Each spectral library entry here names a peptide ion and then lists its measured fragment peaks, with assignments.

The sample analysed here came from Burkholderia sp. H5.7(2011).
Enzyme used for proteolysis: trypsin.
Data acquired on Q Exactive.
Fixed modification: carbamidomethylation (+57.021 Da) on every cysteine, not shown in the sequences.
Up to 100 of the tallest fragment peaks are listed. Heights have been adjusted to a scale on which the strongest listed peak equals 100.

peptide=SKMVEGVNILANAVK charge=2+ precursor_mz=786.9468
> 129.103 100 = y1-H2O
> 1127.641 66 = y11
> 216.135 65 = b2
> 998.601 49 = y10
> 347.175 40 = b3
> 1226.715 36 = y12
> 1357.755 33 = y13
> 842.512 25 = y8
> 329.165 24 = b3-H2O
> 502.299 24 = y5
> 446.245 21 = b4
> 615.385 20 = y6
> 431.261 16 = y4
> 147.113 15 = y1
> 387.206 15
> 203.121 12 = int(MV-CO)
> 575.286 11 = b5
> 198.124 11 = b2-H2O
> 288.138 10
> 564.313 10
> 130.087 9 = y1-NH3
> 246.181 9 = y2
> 731.381 8 = b7
> 418.249 8 = a4
> 728.472 7 = y7
> 231.117 7 = int(MV)
> 958.502 7 = b9
> 941.590 7 = y9
> 516.247 7
> 225.106 6
> 317.218 6 = y3
> 1109.634 6 = y11-H2O
> 300.156 6
> 981.545 5
> 171.113 5 = int(AV)
> 664.358 5 = b13 2+
> 743.419 5
> 902.478 5
> 360.159 5 = int(MVE)
> 271.178 5
> 882.475 4
> 743.933 4
> 257.125 4 = int(ANA)
> 199.108 4 = b2-NH3
> 1142.628 4 = b11
> 1112.577 4
> 359.213 4 = int(KMV)
> 458.207 4
> 186.087 4 = int(AN)
> 753.432 4
> 736.406 4
> 557.271 4 = b5-H2O
> 215.122 4
> 597.336 4
> 417.181 4 = int(MVEG)
> 778.434 4 = precursor-NH3 2+
> 1030.562 4
> 1071.589 4 = b10
> 495.259 4
> 312.139 4
> 632.312 4 = b6
> 845.424 4 = b8
> 1327.708 3 = b13
> 428.235 3 = b4-H2O
> 488.256 3 = int(KMVE)
> 384.226 3 = int(GVNI)
> 942.574 3
> 226.156 3
> 476.221 3
> 315.204 3
> 513.269 3
> 414.237 3 = y4-NH3
> 929.526 3
> 697.396 3
> 674.367 3
> 271.141 3 = int(GVN)
> 299.173 3 = int(LAN)
> 175.120 3
> 286.141 3 = int(VEG)
> 865.452 3
> 626.355 3
> 228.135 3 = int(NI)
> 479.758 3 = b9 2+
> 598.354 3 = y6-NH3
> 789.389 3
> 311.209 3
> 259.112 3
> 327.168 2
> 679.383 2 = y13 2+
> 1113.594 2
> 120.081 2
> 777.934 2 = precursor-H2O 2+
> 1209.681 2 = y12-NH3
> 297.193 2
> 285.158 2 = int(NAV)
> 547.291 2 = a5
> 201.124 2
> 411.209 2
> 703.377 2
> 637.852 2
Confidence in the match: very high, 99%

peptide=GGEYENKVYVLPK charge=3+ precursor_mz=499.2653
> 244.165 100 = y2
> 136.076 60 = imm(Y)
> 129.102 40 = y1-H2O
> 115.050 29 = b2
> 619.380 22 = y5
> 357.249 20 = y3
> 147.113 19 = y1
> 276.166 18
> 226.155 15 = y2-H2O
> 626.851 15 = y10 2+
> 244.092 14 = b3
> 265.117 14 = int(EY-CO)
> 200.139 13
> 718.452 12 = y6
> 187.071 11 = int(GE)
> 159.077 11 = int(GE-CO)
> 226.119 10
> 247.107 10
> 456.318 10 = y4
> 175.119 9
> 638.350 9
> 243.145 9 = int(NK)
> 263.139 9 = int(VY)
> 183.113 9
> 635.338 8
> 201.123 8
> 634.319 8
> 480.797 8 = y8 2+
> 632.333 8
> 293.113 8 = int(EY)
> 130.086 7 = y1-NH3
> 130.050 7
> 337.151 7
> 272.173 7
> 235.144 6 = int(VY-CO)
> 733.383 6
> 770.451 6
> 1009.537 6
> 536.813 6 = y9-H2O 2+ isotope
> 362.209 6 = int(VYV)
> 536.316 6 = y9-H2O 2+
> 143.118 6
> 141.066 6
> 199.181 5
> 216.098 5 = a3
> 207.945 5
> 218.149 5
> 771.375 5
> 745.348 5
> 227.102 5
> 120.081 4
> 877.402 4 = b8
> 858.425 4
> 187.143 4
> 565.294 4
> 504.274 4
> 545.317 4 = y9 2+
> 633.327 4
> 355.161 4
> 593.829 4
> 199.107 4
> 509.307 4
> 209.092 4
> 896.440 4
> 747.388 4
> 720.372 3
> 339.203 3
> 303.674 3
> 682.364 3 = y11-H2O 2+
> 761.373 3
> 616.307 3
> 821.388 3
> 354.175 3
> 110.071 3
> 407.156 3 = b4
> 119.049 3
> 513.816 3
> 599.840 3
> 537.305 3
> 226.083 2 = b3-H2O
> 391.192 2
> 732.381 2
> 797.383 2
> 157.133 2
> 490.787 2
> 266.150 2
> 846.529 2
> 960.584 2 = y8
> 577.300 2
> 183.150 2
> 275.102 2 = int(EY-H2O)
> 170.045 2
> 155.118 2
> 859.396 2 = b8-H2O
> 532.311 2
> 141.102 2
> 423.775 2 = y7 2+
> 713.413 2
> 717.428 2
> 452.288 2
Confidence in the match: very high, 99%

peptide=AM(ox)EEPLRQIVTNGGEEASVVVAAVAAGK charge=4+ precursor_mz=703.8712
> 785.497 100 = y9
> 686.423 96 = y8
> 587.352 88 = y7
> 784.419 60
> 1183.619 54 = b10
> 516.315 44 = y6
> 763.411 37
> 346.209 35 = y4
> 201.124 33
> 701.397 33
> 946.510 32
> 1220.636 31
> 235.120 28
> 821.398 28 = b15 2+
> 1084.551 26 = b9
> 635.352 24
> 885.921 24 = b16 2+
> 528.780 23
> 275.171 23 = y3
> 445.278 23 = y5
> 884.561 23 = y10
> 955.960 22 = b18-H2O 2+
> 946.015 20
> 971.580 20 = y11
> 542.776 19 = b9 2+
> 486.234 18 = b8 2+
> 228.136 17
> 592.313 17 = b10 2+
> 219.080 17 = b2
> 491.260 17
> 204.135 16 = y2
> 564.315 16
> 1567.819 16
> 955.506 15
> 477.165 14 = b4
> 955.019 14
> 341.219 14 = int(QIV)
> 840.954 14
> 1333.693 13 = b27 2+
> 329.183 13 = y4-NH3
> 779.730 13
> 1119.589 13
> 756.875 13 = b14 2+
> 1284.656 13 = b11
> 242.151 13 = int(QI)
> 199.145 12 = int(VV)
> 876.483 12
> 735.889 11
> 877.417 11 = b16-NH3 2+
> 812.887 11 = b15-NH3 2+
> 313.187 11 = int(AAVA)
> 555.305 11
> 945.510 10
> 1085.539 10
> 1005.500 10 = b19-H2O 2+
> 954.503 10
> 202.053 10
> 200.140 10
> 537.299 10
> 1073.585 10
> 1015.513 10
> 348.123 10 = b3
> 459.183 9
> 252.099 9
> 642.836 9 = b11 2+
> 384.222 9
> 499.324 9
> 839.469 9
> 775.406 9
> 259.092 9 = int(EE)
> 692.346 9
> 1042.620 9 = y12
> 351.202 9
> 748.363 9 = b14-NH3 2+
> 588.232 9
> 940.987 8
> 241.082 7 = int(EE-H2O)
> 201.089 7 = int(EA)
> 964.949 5 = b18 2+
> 912.935 5 = b17-NH3 2+
> 483.291 5
> 270.109 5
> 428.253 5 = y5-NH3
> 1165.618 5 = b10-H2O
> 412.255 5
> 699.861 5 = b12 2+
> 947.453 5
> 844.435 5
> 921.443 4 = b17 2+
> 728.381 4 = b13 2+
> 604.339 4
> 314.173 4
> 972.600 4
> 768.445 4
> 805.416 4
> 1398.695 4 = b12
> 348.203 4
> 965.480 4
> 890.479 4
> 625.341 4
Confidence in the match: very high, 99%

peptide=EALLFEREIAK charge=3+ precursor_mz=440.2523
> 447.250 100 = y7 2+ isotope
> 446.748 88 = y7 2+
> 503.792 85
> 129.103 71 = y1-H2O
> 147.113 67 = y1
> 503.291 57 = y8 2+
> 130.087 57 = y1-NH3
> 155.082 48
> 120.081 41 = imm(F)
> 218.150 36 = y2
> 746.390 35
> 199.181 32 = int(LL-CO)
> 675.347 29
> 892.491 27 = y7
> 173.092 24 = a2
> 560.333 23
> 183.077 21 = b2-H2O
> 859.468 20 = b7
> 102.055 18 = a1
> 647.351 17
> 373.214 16 = y6 2+
> 562.262 16 = int(FERE)
> 788.433 15
> 745.421 15 = y6
> 233.165 13 = int(LF-CO)
> 157.134 13 = int(AL-CO)
> 559.833 12 = y9 2+
> 718.387 12
> 201.087 12 = b2
> 764.397 11
> 324.178 10
> 296.160 10 = b3-H2O
> 268.166 9
> 227.176 9 = int(LL)
> 200.140 9 = y2-H2O
> 760.434 8
> 185.129 8 = int(AL)
> 728.399 8 = y6-NH3
> 136.076 8
> 832.477 7
> 175.119 7
> 130.104 7 = y1-H2O isotope
> 331.236 7 = y3
> 831.476 6 = a7
> 380.721 6
> 1006.581 6
> 599.310 6
> 616.383 6 = y5
> 973.552 6
> 875.475 6
> 110.072 5
> 877.492 5
> 433.221 5 = int(FER)
> 201.122 5 = y2-NH3
> 878.480 5
> 432.211 5
> 595.852 5
> 249.123 5 = int(FE-CO)
> 261.159 4 = int(LF)
> 972.559 4
> 902.526 4
> 143.118 4
> 303.669 4
> 534.268 4
> 863.413 4
> 729.389 4
> 309.193 4
> 375.236 4
> 308.692 4 = y5 2+
> 945.558 4
> 874.489 4
> 382.678 4
> 110.060 4
> 446.272 4
> 528.278 4 = int(EREI)
> 277.119 4 = int(FE)
> 674.360 4
> 763.410 3
> 364.209 3 = y6-H2O 2+
> 1005.571 3 = y8
> 494.785 3
> 418.215 3
> 429.238 3
> 901.512 3
> 835.415 3
> 727.411 3 = y6-H2O
> 359.697 3
> 338.176 3
> 262.152 3
> 368.679 3
> 438.239 3 = y7-NH3 2+
> 495.279 3
> 415.195 3 = int(ERE)
> 127.087 3
> 470.273 3 = int(REIA)
> 500.282 3
> 183.150 3
> 389.252 2
> 101.108 2 = imm(K)
> 286.151 2 = int(ER)
Confidence in the match: very high, 99%